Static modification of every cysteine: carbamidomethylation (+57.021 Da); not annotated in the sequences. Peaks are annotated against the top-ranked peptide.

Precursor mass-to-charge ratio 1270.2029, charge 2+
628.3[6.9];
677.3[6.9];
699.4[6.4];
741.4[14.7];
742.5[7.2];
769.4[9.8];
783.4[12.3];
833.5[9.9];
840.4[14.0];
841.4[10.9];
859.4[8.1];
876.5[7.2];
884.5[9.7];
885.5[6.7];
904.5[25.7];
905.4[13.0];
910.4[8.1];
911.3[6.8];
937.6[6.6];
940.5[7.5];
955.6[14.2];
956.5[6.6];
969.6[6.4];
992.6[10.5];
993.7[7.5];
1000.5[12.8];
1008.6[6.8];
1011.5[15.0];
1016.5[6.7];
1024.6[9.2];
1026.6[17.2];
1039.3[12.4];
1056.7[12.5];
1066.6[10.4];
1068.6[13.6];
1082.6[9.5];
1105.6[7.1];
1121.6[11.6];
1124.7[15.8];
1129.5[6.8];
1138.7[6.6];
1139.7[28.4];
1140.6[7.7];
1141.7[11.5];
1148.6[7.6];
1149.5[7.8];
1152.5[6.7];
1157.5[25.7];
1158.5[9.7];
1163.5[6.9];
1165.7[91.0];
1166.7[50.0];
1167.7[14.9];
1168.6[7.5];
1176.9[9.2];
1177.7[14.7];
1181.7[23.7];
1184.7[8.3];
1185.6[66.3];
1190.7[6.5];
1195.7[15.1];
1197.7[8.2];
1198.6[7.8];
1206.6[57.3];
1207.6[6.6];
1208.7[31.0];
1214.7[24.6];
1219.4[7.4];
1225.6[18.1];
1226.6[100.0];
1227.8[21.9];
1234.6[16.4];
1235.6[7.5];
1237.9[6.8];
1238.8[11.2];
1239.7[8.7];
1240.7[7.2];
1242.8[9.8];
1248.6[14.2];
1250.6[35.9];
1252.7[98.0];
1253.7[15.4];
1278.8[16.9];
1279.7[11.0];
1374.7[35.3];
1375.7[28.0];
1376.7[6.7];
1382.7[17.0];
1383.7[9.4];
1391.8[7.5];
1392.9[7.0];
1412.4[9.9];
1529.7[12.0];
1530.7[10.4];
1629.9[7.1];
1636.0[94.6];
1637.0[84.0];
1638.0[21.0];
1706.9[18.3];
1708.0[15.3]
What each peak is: y7 = 783.4; y8 +T = 884.5; y9 +A = 955.6; y10 +I = 1068.6; y11 +P = 1165.7; y12 +L = 1278.8; y13 +L = 1391.8; y15 +PF = 1636.0; y16 +A = 1706.9; b6 = 833.5; b7 +A = 904.5; b9 +PF = 1148.6; b11 +LL = 1374.7; y9-18 = 937.6; a7 = 876.5; y8 M+1 = 885.5; b7 M+1 = 905.4; y9 M+1 = 956.5; y11 M+1 = 1166.7; y12 M+1 = 1279.7; b11 M+1 = 1375.7; y13 M+1 = 1392.9; y15 M+1 = 1637.0; y16 M+1 = 1708.0
Match: YVYM(ox)FLAPFLLPIATPLVAVER
Conf.: secure
Lower-ranked matches: none
Modified residues: oxidation on M4
Monoisotopic mass: 2538.3960 Da
Cleavages seen: 9 of 21
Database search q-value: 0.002

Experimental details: The sample: run type: standard; material: synthetic tryptic peptide pool. The fragmentation method was CID, and the measurements were made on Orbitrap Fusion ETD. The fragment scans are low resolution (about ±0.5 m/z). The peptides are synthetic standards.